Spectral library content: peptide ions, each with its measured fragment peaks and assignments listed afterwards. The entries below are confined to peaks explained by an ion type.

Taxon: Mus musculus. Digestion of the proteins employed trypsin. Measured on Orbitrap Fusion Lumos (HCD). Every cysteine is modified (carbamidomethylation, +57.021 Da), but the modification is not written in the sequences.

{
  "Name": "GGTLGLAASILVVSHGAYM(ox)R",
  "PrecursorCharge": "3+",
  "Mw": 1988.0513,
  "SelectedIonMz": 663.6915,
  "ms2": [[175.118, 8, "y1"], [188.103, 8, "a3"], [198.087, 25, "b3-H2O"], [216.098, 39, "b3"], [242.150, 15, "internal GLA"], [254.149, 15, "internal GTL-H2O"], [272.160, 8, "internal GTL"], [301.187, 14, "a4"], [311.171, 24, "b4-H2O"], [329.182, 8, "b4"], [343.197, 9, "internal LAAS"], [358.208, 8, "a5"], [368.194, 19, "b5-H2O"], [385.243, 10, "internal TLGL"], [386.203, 10, "b5"], [468.721, 8, "y8(2+)"], [481.277, 26, "b6-H2O"], [518.258, 9, "y9(2+)"], [549.278, 13, "y5-CH4SO"], [552.312, 9, "b7-H2O"], [574.796, 19, "y10(2+)"], [613.277, 31, "y5"], [631.342, 10, "y11(2+)"], [642.854, 9, "y12-CH4SO(2+)"], [674.857, 29, "y12(2+)"], [678.374, 13, "y13-CH4SO(2+)"], [686.336, 17, "y6-CH4SO"], [710.377, 50, "y13(2+)"], [713.894, 23, "y14-CH4SO(2+)"], [745.893, 77, "y14(2+)"], [750.334, 33, "y6"], [770.433, 10, "y15-CH4SO(2+)"], [773.366, 37, "y7-CH4SO"], [798.948, 37, "y16-CH4SO(2+)"], [802.431, 26, "y15(2+)"], [830.941, 100, "y16(2+)"], [837.369, 66, "y7"], [872.434, 45, "y8-CH4SO"], [887.492, 16, "y17(2+)"], [936.437, 80, "y8"], [971.499, 37, "y9-CH4SO"], [1035.498, 52, "y9"], [1084.587, 32, "y10-CH4SO"], [1148.579, 48, "y10"], [1261.670, 11, "y11"], [1284.698, 9, "y12-CH4SO"], [1348.699, 10, "y12"]]
}
How sure: 0.99

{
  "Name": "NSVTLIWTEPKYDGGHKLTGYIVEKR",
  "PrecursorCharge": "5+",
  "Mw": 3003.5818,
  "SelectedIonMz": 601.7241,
  "ms2": [[159.092, 11, "immonium W"], [173.129, 6, "internal VT-CO"], [174.087, 18, "a2"], [175.118, 7, "y1"], [187.144, 42, "internal TL-CO"], [201.123, 6, "internal VT"], [202.082, 19, "b2"], [215.139, 25, "internal TL"], [283.140, 13, "b3-H2O"], [300.170, 8, "internal IW"], [301.151, 13, "b3"], [303.215, 16, "y2"], [328.223, 6, "internal TLI"], [385.174, 6, "b4-NH3"], [432.256, 12, "y3"], [486.611, 7, "y13(3+)"], [531.325, 24, "y4"], [598.324, 6, "parent-NH3(5+)"], [603.866, 8, "y10(2+)"], [644.410, 8, "y5"], [654.361, 29, "y17(3+)"], [729.416, 13, "y13(2+)"], [731.058, 33, "y19(3+)"], [793.077, 100, "y20(3+)"], [830.770, 70, "y21(3+)"], [864.497, 12, "y7"], [868.461, 32, "y15(2+)"], [902.157, 17, "y23(3+)"], [965.538, 23, "y8"], [981.035, 40, "y17(2+)"], [1078.624, 18, "y9"], [1096.075, 13, "y19(2+)"]]
}
How sure: 0.99

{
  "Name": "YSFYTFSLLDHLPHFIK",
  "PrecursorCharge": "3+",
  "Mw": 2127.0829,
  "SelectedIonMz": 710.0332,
  "ms2": [[223.107, 76, "a2"], [251.103, 37, "b2"], [260.196, 49, "y2"], [380.159, 32, "b3-H2O"], [407.264, 25, "y3"], [641.376, 100, "y5"], [733.912, 30, "y12(2+)"], [754.458, 28, "y6"], [784.428, 62, "y13(2+)"], [784.934, 67, "y13(2+) isotope"], [865.970, 53, "y14(2+)"], [891.505, 27, "y7"], [939.499, 51, "y15(2+)"], [983.012, 46, "y16(2+)"], [983.508, 64, "y16(2+) isotope"], [1006.544, 40, "y8"], [1119.623, 42, "y9"], [1232.719, 25, "y10"], [1319.735, 34, "y11"]]
}
How sure: 0.99